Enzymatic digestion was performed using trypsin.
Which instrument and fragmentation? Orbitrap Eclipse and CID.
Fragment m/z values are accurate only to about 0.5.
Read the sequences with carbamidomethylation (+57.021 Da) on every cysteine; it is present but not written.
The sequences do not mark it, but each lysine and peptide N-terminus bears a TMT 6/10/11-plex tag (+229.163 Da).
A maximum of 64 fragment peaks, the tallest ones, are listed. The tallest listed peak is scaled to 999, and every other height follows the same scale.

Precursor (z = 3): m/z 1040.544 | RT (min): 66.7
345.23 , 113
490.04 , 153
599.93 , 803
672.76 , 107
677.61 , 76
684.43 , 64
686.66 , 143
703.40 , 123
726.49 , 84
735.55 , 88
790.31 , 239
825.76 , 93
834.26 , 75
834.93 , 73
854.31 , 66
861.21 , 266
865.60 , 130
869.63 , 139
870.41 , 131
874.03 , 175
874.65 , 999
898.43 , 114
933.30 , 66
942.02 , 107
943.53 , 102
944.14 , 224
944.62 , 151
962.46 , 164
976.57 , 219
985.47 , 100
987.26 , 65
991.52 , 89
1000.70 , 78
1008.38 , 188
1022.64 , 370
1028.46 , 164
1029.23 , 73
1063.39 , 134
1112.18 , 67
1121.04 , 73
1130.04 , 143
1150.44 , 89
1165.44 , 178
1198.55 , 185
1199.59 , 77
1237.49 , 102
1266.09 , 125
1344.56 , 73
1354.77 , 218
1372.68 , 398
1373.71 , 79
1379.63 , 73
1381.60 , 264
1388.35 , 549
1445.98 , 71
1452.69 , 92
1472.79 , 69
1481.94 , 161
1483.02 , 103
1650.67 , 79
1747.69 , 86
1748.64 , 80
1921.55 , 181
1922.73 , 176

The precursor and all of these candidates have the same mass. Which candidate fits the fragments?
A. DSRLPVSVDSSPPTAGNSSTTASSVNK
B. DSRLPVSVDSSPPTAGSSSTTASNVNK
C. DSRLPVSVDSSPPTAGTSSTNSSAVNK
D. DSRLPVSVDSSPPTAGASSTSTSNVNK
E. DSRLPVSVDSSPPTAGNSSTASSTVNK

B - DSRLPVSVDSSPPTAGSSSTTASNVNK. Matched b and y ion counts: 22 for A, 34 for B, 22 for C, 25 for D and 22 for E.

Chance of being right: 99%
What each peak is:
m/z 345.23: b(1)
m/z 599.93: b(9)²⁺
m/z 686.66: b(11)²⁺
m/z 703.40: y(4)
m/z 735.55: b(12)²⁺
m/z 790.31: y(5)
m/z 834.26: b(14)²⁺
m/z 874.65: y(16)²⁺
m/z 898.43: b(16)²⁺
m/z 942.02: b(17)²⁺
m/z 962.46: y(7)
m/z 976.57: b(18)-H2O²⁺
m/z 985.47: b(18)²⁺
m/z 1063.39: y(8)
m/z 1112.18: y(21)²⁺
m/z 1121.04: b(21)-H2O²⁺
m/z 1130.04: b(21)²⁺
m/z 1150.44: y(9)
m/z 1165.44: b(22)²⁺
m/z 1198.55: b(9)
m/z 1199.59: b(9) 13C
m/z 1237.49: y(10)
m/z 1266.09: b(24)²⁺
m/z 1372.68: b(26)²⁺ or b(11)
m/z 1381.60: y(12)
m/z 1388.35: y(26)²⁺
m/z 1452.69: y(13)
m/z 1650.67: y(15)
m/z 1747.69: y(16)
m/z 1748.64: y(16) 13C